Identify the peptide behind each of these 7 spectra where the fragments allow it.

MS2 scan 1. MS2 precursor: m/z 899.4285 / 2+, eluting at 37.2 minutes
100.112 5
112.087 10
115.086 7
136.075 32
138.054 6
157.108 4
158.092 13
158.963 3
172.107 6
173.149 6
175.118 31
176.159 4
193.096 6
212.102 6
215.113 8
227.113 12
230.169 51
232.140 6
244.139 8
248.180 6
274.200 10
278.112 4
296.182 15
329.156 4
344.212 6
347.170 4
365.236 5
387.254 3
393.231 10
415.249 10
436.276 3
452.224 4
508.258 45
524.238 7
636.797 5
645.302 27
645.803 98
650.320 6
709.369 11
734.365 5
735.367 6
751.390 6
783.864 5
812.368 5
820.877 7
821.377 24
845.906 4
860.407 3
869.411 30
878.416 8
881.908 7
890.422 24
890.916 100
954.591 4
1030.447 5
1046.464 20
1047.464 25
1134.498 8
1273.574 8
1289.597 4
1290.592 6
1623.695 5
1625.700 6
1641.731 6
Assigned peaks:
y_1 +R: 175.12
y_2 +G: 232.14
y_4 +GY: 452.22
y_10: 1046.46
y_12 +SR: 1289.60
y_12^2: 645.30
b_1 +[+229.1629]-Y: 393.23
b_2 +D: 508.26
b_4 +SR: 751.39
y_1-18: 157.11
y_1-17: 158.09
y_2-17: 215.11
b_4-17: 734.37
a_1: 365.24
prec-17^2: 890.42
int(PGG): 212.10
int(GGY): 278.11
immonium R-17: 112.09
immonium Y: 136.08
intact tag: 230.17
y_12^2 isotope: 645.80
b_4-17 isotope: 735.37
prec-17^2 isotope: 890.92
y_10 isotope: 1047.46
y_12 isotope: 1290.59
Best hit: [+229.1629]-YDSRPGGYGYGYGR selected as M+1 - 0.85
Neutral mass: 1796.842 Da (M+1 peak)

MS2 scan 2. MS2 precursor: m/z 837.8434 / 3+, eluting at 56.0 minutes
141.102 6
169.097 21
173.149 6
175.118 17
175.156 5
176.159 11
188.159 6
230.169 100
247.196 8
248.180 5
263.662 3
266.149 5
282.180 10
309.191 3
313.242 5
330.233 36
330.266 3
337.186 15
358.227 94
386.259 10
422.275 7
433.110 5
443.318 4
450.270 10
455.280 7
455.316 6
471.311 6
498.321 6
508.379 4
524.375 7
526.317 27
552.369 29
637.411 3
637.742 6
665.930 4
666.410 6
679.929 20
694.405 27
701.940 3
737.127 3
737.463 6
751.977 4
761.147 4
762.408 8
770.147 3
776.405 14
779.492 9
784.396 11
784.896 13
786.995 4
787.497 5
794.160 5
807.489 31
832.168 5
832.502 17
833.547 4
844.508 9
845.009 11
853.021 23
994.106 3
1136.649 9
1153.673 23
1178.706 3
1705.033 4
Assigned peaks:
y_9: 1153.67
y_12 +PPK[+229.1629]: 1705.03
y_12^2: 853.02
b_1 +[+229.1629]-Q: 358.23
b_2 +P: 455.28
b_3 +A: 526.32
b_5 +PA: 694.41
b_6 +L: 807.49
b_9^2 +PPK[+229.1629]: 679.93
y_9-17: 1136.65
y_12-17^2: 844.51
a_1: 330.23
a_3: 498.32
a_5: 666.41
a_6: 779.49
prec-17^3: 832.17
int(PA-28): 141.10
int(PA): 169.10
int(PAP): 266.15
int(PAL): 282.18
int(PAPA): 337.19
int(PAPAL): 450.27
int(PK[+229.1629]): 455.32
int(PPK[+229.1629]): 552.37
int(PALPPK[+229.1629]): 833.55
intact tag: 230.17
y_12-17^2 isotope: 845.01
Best hit: [+229.1629]-QPAPALPPK[+229.1629]PPK[+229.1629]PTTVAN - 0.90
Neutral mass: 2510.508 Da

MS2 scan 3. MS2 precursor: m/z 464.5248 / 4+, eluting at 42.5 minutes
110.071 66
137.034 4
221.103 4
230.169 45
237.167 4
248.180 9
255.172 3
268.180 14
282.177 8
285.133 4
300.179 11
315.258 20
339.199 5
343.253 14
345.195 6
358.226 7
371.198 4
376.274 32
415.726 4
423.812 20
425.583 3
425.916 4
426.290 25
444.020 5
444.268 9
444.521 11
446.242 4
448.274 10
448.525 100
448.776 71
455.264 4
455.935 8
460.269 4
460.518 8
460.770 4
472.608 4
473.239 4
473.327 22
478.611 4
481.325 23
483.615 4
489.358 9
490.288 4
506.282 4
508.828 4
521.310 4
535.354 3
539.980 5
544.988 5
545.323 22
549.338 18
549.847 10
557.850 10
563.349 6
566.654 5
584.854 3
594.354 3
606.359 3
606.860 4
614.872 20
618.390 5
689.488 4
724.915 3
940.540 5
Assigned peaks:
y_1 +K[+229.1629]: 376.27
y_2 +L: 489.36
y_3^2 +K[+229.1629]: 423.81
y_4^2 +D: 481.33
y_5^2 +H[+15.9949]: 557.85
y_6^2 +N: 614.87
y_7^3 +H: 455.94
b_1 +[+229.1629]-I: 343.25
b_2 +M[+15.9949]: 490.29
b_4^2 +HN: 371.20
y_5-17^2: 549.34
y_6-17^2: 606.36
b_2-64: 426.29
b_3-64: 563.35
a_1: 315.26
prec-64^4: 448.53
prec-17^4: 460.27
immonium H: 110.07
intact tag: 230.17
prec-64^4 isotope: 448.78
prec-17^4 isotope: 460.52
prec-17^4 2nd isotope: 460.77
y_6-17^2 isotope: 606.86
Best hit: [+229.1629]-IM[+15.9949]HNH[+15.9949]DK[+229.1629]LK[+229.1629] - 0.90
Neutral mass: 1854.070 Da

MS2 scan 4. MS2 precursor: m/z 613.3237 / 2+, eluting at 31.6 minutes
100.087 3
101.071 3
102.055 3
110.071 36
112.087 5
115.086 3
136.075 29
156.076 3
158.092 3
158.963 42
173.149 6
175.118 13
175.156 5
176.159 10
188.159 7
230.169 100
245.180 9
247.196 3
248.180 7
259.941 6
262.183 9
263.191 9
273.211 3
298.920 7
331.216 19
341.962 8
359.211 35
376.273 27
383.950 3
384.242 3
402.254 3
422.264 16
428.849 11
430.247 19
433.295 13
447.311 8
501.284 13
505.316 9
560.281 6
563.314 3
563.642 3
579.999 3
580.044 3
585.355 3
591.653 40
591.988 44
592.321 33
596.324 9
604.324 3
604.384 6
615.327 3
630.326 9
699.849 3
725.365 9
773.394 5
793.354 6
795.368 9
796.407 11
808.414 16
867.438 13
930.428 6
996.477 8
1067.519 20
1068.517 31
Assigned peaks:
y_1 +K[+229.1629]: 376.27
y_2 +G: 433.30
y_3 +M[+31.9898]: 596.32
y_4 +E: 725.37
y_5 +A: 796.41
y_6 +A: 867.44
b_1 +[+229.1629]-E: 359.21
b_2 +A: 430.25
b_3 +A: 501.28
b_4 +E: 630.33
b_5 +M[+31.9898]: 793.35
a_1: 331.22
a_2: 402.25
prec-18^2: 604.32
immonium E: 102.06
intact tag: 230.17
Best hit: [+229.1629]-EAAEM[+31.9898]GK[+229.1629] - 0.90
Neutral mass: 1224.633 Da

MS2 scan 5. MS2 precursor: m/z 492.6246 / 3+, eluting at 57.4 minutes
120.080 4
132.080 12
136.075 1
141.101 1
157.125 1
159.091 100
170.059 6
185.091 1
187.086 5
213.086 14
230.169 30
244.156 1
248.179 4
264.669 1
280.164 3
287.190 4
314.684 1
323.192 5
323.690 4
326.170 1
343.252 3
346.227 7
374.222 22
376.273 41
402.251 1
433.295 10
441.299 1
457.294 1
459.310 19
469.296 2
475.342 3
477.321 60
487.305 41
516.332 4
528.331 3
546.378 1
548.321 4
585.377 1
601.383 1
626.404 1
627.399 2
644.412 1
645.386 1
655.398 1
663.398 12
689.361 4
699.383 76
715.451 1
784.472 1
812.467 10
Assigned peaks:
y_1 +K[+229.1629]: 376.27
y_2 +T: 477.32
y_3 +W: 663.40
b_1 +[+229.1629]-G: 287.19
b_2 +S: 374.22
b_3 +L: 487.31
b_5 +PD: 699.38
b_6 +L: 812.47
y_3-18: 645.39
y_3-17^2: 323.69
b_3-18: 469.30
a_2: 346.23
a_3: 459.31
a_6: 784.47
int(PD-28): 185.09
int(PD): 213.09
int(LPD): 326.17
immonium W: 159.09
intact tag: 230.17
Best hit: [+229.1629]-GSLPDLWTK[+229.1629] selected as M+1 - 0.95 or [+229.1629]-GSIPDLWTK[+229.1629] selected as M+1 - 0.05
Mass alone cannot separate the I and L versions.
Neutral mass: 1474.852 Da (M+1 peak)

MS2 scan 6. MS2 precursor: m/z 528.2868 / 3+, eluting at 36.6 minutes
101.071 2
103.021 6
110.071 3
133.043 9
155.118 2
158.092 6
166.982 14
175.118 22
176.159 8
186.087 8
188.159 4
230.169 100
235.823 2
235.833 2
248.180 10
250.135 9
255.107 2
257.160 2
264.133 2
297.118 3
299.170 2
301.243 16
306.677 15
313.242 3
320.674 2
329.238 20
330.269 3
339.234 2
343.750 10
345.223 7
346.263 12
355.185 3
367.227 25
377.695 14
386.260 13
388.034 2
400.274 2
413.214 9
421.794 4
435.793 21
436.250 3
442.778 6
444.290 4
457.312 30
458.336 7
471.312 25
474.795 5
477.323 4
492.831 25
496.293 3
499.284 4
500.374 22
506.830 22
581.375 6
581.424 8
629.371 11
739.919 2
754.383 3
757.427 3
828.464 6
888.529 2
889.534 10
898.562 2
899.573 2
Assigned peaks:
y_1 +R: 175.12
y_3 +AV: 345.22
y_4 +V: 444.29
y_6 +GQ: 629.37
y_7 +Q: 757.43
y_8 +A: 828.46
b_1 +[+229.1629]-H: 367.23
b_2^2 +C[+57.0215]: 264.13
b_3^2 +I: 320.67
b_4 +N: 754.38
b_4^2: 377.70
b_5^2 +A: 413.21
y_1-17: 158.09
y_2-17: 257.16
y_6-17^2: 306.68
a_1: 339.23
int(INA): 299.17
immonium Q: 101.07
immonium H: 110.07
immonium C(cam): 133.04
intact tag: 230.17
Best hit: [+229.1629]-HC[+57.0215]INAQGQVAVR selected as M+1 - 0.99
Neutral mass: 1581.839 Da (M+1 peak)

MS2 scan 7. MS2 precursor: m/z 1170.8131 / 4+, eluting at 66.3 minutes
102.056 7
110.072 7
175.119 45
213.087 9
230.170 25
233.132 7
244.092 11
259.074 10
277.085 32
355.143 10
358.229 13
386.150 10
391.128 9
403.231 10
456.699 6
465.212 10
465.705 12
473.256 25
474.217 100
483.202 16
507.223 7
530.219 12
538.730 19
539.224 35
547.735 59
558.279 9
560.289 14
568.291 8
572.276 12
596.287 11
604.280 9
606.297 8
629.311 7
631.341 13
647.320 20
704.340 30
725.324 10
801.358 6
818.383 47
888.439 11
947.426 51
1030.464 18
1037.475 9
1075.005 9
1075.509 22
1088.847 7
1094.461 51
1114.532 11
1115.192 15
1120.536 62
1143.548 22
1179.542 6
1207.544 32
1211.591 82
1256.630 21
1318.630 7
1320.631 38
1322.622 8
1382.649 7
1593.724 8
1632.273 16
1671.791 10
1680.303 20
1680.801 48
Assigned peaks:
y_1 +R: 175.12
y_3 +ID: 403.23
y_5 +VE: 631.34
y_7 +QE: 888.44
y_9 +PE: 1114.53
y_10 +P: 1211.59
y_10^2: 606.30
y_21^2: 1382.65
y_26^2: 1680.30
y_26^3: 1120.54
b_1 +[+229.1629]-Q: 358.23
b_2 +D: 473.26
b_3 +S: 560.29
b_4 +S: 647.32
b_5 +G: 704.34
b_6 +N: 818.38
b_7 +E: 947.43
b_8 +M[+15.9949]: 1094.46
b_9 +L: 1207.54
b_10 +L: 1320.63
y_26-17^2: 1671.79
b_4-18: 629.31
b_6-17: 801.36
b_8-64: 1030.46
b_9-64: 1143.55
b_10-64: 1256.63
int(NE): 244.09
int(EM[+15.9949]-18): 259.07
int(EM[+15.9949]): 277.09
int(PPC[+57.0215]): 355.14
int(PC[+57.0215]Q): 386.15
int(NEM[+15.9949]): 391.13
int(PPC[+57.0215]Q): 483.20
int(PPC[+57.0215]QI): 596.29
int(PPC[+57.0215]QIE): 725.32
immonium E: 102.06
immonium H: 110.07
intact tag: 230.17
y_26^2 isotope: 1680.80
Best hit: [+229.1629]-QDSSGNEM[+15.9949]LLPPC[+57.0215]QIEEENHEGEELK[+229.1629]PPEQEVEIDR selected as M+1 - 0.70 or [+229.1629]-QDSSGNEM[+15.9949]LLPPC[+57.0215]QIEEEN[+0.9840]HEGEELK[+229.1629]PPEQEVEIDR - 0.20
A deamidated peptide is hard to tell from a heavier isotope of the unmodified one.
Neutral mass: 4679.223 Da (M+1 peak)

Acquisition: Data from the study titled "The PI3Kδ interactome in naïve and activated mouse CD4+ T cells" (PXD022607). The sample analysed here came from Mus musculus. Experimental condition: material: CD4+ T cell blasts; extract: streptavidin affinity purification; mixed: p110δ-AviTag vs control pull-down, unstimulated vs TCR-stimulated. The peptides come from proteins digested with trypsin. Instrument: Q Exactive Plus; fragmentation: HCD.